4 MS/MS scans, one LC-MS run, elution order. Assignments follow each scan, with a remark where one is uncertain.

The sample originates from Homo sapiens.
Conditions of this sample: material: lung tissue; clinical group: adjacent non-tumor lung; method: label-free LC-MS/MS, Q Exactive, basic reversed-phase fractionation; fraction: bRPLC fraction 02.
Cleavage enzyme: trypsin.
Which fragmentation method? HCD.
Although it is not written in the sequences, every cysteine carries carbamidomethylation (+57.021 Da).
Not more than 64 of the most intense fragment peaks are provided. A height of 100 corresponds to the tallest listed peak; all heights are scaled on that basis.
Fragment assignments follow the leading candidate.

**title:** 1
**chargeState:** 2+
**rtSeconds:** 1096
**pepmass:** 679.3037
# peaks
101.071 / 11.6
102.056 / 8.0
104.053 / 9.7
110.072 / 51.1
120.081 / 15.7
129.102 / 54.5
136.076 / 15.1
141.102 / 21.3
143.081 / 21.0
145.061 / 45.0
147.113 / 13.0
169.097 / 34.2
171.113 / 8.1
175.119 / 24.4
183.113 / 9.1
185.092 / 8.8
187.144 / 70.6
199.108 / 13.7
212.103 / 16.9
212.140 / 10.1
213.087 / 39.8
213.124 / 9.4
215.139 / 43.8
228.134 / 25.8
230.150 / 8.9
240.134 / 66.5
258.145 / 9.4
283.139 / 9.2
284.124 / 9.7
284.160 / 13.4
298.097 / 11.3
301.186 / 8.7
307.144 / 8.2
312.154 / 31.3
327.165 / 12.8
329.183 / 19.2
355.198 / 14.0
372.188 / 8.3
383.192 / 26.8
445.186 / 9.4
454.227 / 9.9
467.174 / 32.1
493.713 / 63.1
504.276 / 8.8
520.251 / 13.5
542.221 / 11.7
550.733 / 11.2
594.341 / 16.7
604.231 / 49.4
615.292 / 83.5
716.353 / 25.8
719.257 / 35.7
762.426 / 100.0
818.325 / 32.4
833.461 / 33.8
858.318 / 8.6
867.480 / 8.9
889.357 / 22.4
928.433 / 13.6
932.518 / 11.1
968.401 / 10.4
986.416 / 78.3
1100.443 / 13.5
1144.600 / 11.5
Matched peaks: [(147.113, "y1 +K"), (307.144, "y2 +C"), (467.174, "y3 +C"), (604.231, "y4 +H"), (719.257, "y5 +D"), (818.325, "y6 +V"), (889.357, "y7 +A"), (445.186, "y7++"), (986.416, "y8 +P"), (493.713, "y8++"), (550.733, "y9++ +N"), (145.061, "b1 +(+43.01)-T"), (258.145, "b2 +I"), (372.188, "b3 +N"), (129.102, "y1-H2O"), (968.401, "y8-H2O"), (542.221, "y9-NH3++"), (240.134, "b2-H2O"), (230.150, "a2"), (283.139, "internal-NPA"), (383.192, "internal-PAVD"), (520.251, "internal-PAVDH"), (110.072, "immonium H")]
Candidate peptides:
  (+43.01)-TINPAVDHCCK - 99%

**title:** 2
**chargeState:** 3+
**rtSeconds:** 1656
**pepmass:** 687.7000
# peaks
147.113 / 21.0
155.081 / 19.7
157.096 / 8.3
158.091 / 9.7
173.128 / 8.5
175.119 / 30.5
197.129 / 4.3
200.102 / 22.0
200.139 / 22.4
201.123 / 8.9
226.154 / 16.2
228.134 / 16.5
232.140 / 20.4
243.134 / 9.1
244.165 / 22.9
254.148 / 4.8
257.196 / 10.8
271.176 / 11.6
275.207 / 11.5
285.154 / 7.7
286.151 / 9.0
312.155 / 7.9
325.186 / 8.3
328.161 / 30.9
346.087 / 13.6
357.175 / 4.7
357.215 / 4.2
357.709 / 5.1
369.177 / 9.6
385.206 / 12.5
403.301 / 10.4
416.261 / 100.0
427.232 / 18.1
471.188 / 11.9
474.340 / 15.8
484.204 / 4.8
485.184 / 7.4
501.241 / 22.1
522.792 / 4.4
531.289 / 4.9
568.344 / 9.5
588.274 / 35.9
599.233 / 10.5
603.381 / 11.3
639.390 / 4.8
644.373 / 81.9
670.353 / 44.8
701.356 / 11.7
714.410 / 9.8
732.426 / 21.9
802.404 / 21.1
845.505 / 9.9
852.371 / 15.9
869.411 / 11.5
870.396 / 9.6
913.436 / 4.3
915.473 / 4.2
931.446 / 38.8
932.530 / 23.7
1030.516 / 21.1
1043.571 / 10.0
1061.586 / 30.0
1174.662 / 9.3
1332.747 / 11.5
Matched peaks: [(147.113, "y1 +K"), (275.207, "y2 +K"), (403.301, "y3 +K"), (474.340, "y4 +A"), (603.381, "y5 +E"), (732.426, "y6 +E"), (845.505, "y7 +L"), (932.530, "y8 +S"), (1061.586, "y9 +E"), (531.289, "y9++"), (1174.662, "y10 +I"), (1332.747, "y12 +GT"), (271.176, "b2 +(+43.01)-KV"), (257.196, "y2-H2O"), (714.410, "y6-H2O"), (357.709, "y6-H2O++"), (1043.571, "y9-H2O"), (254.148, "b2-NH3"), (369.177, "b3-NH3"), (484.204, "b4-NH3"), (599.233, "b5-NH3"), (869.411, "b8-H2O"), (870.396, "b8-NH3"), (346.087, "internal-DDD")]
Candidate peptides:
  (+43.01)-KVDDDLGTIESLEEAKKK - 90%

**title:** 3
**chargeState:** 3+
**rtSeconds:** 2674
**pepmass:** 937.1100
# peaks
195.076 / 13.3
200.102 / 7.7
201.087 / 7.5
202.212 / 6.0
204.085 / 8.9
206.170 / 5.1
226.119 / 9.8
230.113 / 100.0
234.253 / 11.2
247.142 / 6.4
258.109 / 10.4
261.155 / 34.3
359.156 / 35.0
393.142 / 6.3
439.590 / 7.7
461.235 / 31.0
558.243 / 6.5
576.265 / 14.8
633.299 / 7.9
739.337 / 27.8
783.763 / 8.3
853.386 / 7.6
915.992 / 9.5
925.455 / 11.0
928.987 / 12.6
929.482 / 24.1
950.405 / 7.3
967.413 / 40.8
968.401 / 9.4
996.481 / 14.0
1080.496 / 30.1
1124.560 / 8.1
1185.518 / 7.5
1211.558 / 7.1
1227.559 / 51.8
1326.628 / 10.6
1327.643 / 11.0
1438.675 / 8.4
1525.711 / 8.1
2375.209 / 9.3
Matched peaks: [(261.155, "y2 +NK"), (461.235, "y4 +AE"), (576.265, "y5 +D"), (967.413, "y8 +NNY"), (1080.496, "y9 +L"), (1227.559, "y10 +F"), (1326.628, "y11 +V"), (1525.711, "y13 +AQ"), (230.113, "b2 +TQ"), (359.156, "b3 +E"), (1185.518, "b10"), (558.243, "y5-H2O"), (200.102, "internal-AQ"), (201.087, "internal-AE"), (247.142, "internal-VF"), (258.109, "internal-QE"), (393.142, "internal-NYD"), (1327.643, "y11 13C")]
Candidate peptides:
  TQEPTQQ(+0.98)HFSVAQVFLNNYDAENK - 45%
  TQEPTQ(+0.98)QHFSVAQVFLNNYDAENK - 45%
  TQEPTQQHFSVAQVFLNNYDAENK with an M+1 precursor - 5%

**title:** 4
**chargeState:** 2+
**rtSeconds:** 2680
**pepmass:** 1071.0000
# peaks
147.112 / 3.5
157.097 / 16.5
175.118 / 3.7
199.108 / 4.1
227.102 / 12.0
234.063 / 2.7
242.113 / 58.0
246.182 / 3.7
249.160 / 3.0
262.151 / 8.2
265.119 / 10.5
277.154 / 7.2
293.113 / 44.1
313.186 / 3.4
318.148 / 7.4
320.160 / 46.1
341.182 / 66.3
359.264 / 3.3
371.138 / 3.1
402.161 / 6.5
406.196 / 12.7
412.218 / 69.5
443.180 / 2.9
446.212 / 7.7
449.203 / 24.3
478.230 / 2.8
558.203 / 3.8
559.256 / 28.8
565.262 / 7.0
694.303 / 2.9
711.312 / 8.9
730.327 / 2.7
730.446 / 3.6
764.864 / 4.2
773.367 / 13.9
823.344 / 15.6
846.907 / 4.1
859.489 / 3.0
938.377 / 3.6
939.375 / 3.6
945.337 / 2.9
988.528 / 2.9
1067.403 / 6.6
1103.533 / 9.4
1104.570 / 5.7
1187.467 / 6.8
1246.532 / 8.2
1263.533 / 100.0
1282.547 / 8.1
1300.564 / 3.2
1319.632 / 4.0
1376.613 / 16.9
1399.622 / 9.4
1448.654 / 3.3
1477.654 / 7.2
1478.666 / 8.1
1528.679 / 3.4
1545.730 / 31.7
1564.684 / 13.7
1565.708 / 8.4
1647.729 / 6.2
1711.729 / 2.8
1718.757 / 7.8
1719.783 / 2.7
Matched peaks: [(147.112, "y1 +K"), (246.182, "y2 +V"), (359.264, "y3 +L"), (730.446, "y6 +ENK"), (859.489, "y7 +E"), (988.528, "y8 +E"), (1319.632, "y11 +TDD"), (1545.730, "y13 +PE"), (773.367, "y13++"), (846.907, "y14++ +F"), (157.097, "b1 +(+43.01)-I"), (320.160, "b2 +Y"), (449.203, "b3 +E"), (443.180, "internal-PETD"), (558.203, "internal-PETDD")]
Candidate peptides:
  (+43.01)-IYEFPETDDEEENKLVK - 99%